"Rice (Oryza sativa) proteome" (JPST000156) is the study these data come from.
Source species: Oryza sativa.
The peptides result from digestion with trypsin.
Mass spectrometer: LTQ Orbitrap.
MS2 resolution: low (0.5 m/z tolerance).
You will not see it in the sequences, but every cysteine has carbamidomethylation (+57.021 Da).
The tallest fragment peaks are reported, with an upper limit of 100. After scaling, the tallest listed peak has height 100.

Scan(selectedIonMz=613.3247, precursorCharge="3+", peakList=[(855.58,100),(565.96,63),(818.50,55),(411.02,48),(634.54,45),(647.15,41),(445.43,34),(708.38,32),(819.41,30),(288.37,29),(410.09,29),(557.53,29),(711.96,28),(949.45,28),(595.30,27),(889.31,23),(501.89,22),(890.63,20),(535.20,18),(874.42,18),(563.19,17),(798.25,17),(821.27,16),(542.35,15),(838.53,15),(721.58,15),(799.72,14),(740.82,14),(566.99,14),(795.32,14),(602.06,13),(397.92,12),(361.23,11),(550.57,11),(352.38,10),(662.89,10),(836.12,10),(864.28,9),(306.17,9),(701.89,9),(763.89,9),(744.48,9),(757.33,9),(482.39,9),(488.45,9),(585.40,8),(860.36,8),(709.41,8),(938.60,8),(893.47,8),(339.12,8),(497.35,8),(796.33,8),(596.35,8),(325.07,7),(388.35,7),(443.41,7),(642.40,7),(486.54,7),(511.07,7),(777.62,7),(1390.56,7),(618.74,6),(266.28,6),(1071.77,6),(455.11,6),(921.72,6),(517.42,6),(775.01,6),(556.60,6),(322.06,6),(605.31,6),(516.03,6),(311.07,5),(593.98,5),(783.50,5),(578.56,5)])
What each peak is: 388.35 is y3 | 535.20 is y4 | 634.54 is y5 | 721.58 is y6 | 361.23 is y6++ | 818.50 is y7 | 889.31 is y8 | 445.43 is y8++ | 565.96 is y10++ | 798.25 is y13++ | 855.58 is y14++ | 708.38 is b5 | 821.27 is b6 | 411.02 is b6++ | 949.45 is b7 | 511.07 is b8++ | 501.89 is b8-H2O++ | 593.98 is b10-H2O++ | 410.09 is y7++ or y11-H2O+++ | 709.41 is b5 iso1 | 819.41 is y7 iso1
Best candidate: KDWYDIKAPSVFNVR
Conf.: near certain, 99%
Formula: C86H128N22O23; Mass error: +0.0 ppm; Explained intensity: 50%; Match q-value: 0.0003; Order not fixed by the main ion series: W3-D5, N13-R15